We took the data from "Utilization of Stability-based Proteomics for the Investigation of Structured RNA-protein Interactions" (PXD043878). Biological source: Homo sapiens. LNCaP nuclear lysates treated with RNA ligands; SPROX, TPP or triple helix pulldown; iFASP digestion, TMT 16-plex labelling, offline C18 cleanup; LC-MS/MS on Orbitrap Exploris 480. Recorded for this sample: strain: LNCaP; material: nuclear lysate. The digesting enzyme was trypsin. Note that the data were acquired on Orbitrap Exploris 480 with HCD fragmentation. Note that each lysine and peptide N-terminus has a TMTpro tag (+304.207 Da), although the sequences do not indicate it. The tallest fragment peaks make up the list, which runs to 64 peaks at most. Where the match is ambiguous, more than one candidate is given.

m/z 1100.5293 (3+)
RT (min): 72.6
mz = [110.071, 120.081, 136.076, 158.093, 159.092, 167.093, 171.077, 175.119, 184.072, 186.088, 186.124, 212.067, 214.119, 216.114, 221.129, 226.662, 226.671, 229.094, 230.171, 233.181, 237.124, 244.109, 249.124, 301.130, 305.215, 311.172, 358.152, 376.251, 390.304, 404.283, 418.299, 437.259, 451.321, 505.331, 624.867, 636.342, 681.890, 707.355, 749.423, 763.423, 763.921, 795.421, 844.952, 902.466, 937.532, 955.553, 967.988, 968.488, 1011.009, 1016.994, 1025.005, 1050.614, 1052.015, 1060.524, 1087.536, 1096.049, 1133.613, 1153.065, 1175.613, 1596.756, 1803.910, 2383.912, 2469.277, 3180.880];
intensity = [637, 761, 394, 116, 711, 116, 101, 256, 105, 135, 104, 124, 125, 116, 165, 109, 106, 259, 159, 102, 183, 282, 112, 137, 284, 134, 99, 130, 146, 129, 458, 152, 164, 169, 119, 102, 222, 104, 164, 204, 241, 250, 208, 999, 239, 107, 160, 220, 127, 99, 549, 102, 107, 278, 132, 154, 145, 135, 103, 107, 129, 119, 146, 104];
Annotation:
237.124 → y2 +FA
418.299 → b1 +I
505.331 → b2 +S
437.259 → b5^2 +PDR
624.867 → b8^2 +VYI
681.890 → b9^2 +N
763.423 → b10^2 +Y
844.952 → b11^2 +Y
1803.910 → b12 +D
902.466 → b12^2
967.988 → b13^2 +M
1025.005 → b14^2 +N
1060.524 → b15^2 +A
1096.049 → b16^2 +A
1153.065 → b17^2 +N
955.553 → b6-NH3
1052.015 → b15-NH3^2
1087.536 → b16-NH3^2
1596.756 → b25-H2O^2
390.304 → a1
158.093 → internal NA-CO
186.088 → internal NA
186.124 → internal NV-CO
214.119 → internal NV
216.114 → internal GW-CO
221.129 → internal TF-CO
229.094 → internal NN
244.109 → internal GW
249.124 → internal TF
301.130 → internal WN
358.152 → internal GWN
120.081 → imm F
136.076 → imm Y
159.092 → imm W
305.215 → intact tag
763.921 → b10^2 isotope
968.488 → b13^2 isotope
Top hit: ISPDRVYINYYDMNAANVGWNNSTFA
P(correct): 99%
Monoisotopic mass: 3298.5678 Da | Error: -0.5 ppm | Cleavages seen: 14 of 25 | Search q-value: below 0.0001 | Protein match: Macrophage migration inhibitory factor (MIF, P14174) | Residues: 90-115 | Residues the ladder does not order: P3-R5, V6-I8, V18-T24, F25-A26